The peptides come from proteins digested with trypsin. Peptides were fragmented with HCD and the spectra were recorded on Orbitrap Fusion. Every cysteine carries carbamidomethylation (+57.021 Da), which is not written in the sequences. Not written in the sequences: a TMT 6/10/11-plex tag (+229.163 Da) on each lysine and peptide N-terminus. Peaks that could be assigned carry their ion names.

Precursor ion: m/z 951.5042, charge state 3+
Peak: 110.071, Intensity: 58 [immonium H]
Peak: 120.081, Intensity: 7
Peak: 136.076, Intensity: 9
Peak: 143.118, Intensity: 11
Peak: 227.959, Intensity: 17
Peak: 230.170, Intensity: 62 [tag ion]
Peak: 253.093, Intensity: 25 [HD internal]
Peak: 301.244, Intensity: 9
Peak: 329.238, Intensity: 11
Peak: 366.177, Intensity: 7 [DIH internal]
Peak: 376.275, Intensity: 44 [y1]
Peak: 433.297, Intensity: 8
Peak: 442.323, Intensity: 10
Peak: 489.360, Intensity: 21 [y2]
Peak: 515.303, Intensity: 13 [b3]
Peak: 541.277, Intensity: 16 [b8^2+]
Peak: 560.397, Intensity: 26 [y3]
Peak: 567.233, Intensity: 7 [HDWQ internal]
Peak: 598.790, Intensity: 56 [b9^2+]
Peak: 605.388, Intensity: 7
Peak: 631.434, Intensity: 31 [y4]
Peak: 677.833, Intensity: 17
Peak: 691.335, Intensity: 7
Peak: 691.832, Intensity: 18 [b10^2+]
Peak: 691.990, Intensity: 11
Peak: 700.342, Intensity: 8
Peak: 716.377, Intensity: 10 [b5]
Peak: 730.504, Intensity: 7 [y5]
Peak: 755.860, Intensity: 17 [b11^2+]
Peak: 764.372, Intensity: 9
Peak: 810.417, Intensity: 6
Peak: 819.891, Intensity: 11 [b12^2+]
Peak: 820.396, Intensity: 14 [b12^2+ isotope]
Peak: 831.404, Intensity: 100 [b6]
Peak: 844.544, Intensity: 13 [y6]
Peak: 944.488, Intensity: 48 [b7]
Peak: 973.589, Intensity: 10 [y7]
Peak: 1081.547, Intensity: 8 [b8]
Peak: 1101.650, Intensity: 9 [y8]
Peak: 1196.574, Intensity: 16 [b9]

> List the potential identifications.
GVESNDIHDWQQLQENVAAIK (0.99)

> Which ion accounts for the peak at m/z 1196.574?
The signal at m/z 1196.574 corresponds to b9, namely the first 9 residues (GVESNDIHD), charge 1+.

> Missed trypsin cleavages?
There are none.